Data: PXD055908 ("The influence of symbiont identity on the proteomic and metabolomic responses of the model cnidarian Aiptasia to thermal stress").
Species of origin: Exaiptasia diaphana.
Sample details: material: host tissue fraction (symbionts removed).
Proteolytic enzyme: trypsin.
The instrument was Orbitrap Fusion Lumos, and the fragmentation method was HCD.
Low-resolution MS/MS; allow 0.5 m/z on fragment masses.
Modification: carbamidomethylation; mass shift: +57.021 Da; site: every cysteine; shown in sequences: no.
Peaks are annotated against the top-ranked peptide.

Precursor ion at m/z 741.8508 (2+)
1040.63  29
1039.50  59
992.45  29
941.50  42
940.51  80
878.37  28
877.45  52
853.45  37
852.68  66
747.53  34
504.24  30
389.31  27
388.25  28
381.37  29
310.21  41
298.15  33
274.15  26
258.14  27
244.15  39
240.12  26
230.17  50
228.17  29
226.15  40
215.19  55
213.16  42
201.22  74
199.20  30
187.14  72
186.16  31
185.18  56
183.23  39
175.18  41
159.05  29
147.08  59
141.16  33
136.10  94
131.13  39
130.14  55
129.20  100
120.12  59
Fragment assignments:
- y1 +K, 147.08
- y3 +LE, 389.31
- y4 +D, 504.24
- y7 +SFD, 853.45
- y8 +S, 940.51
- y9 +V, 1039.50
- b2 +DV, 215.19
- y1-H2O, 129.20
- y2-H2O, 258.14
- b3-H2O, 298.15
- a2, 187.14
- imm(F), 120.12
- y8 M+1, 941.50
- y9 M+1, 1040.63
Peptide: DVTQVSSFDDLEK
Est. probability: 99%
Modified residues: none
Molecular formula: C63H99N15O26
Monoisotopic mass: 1481.6886 Da
Neutral mass: 1481.687 Da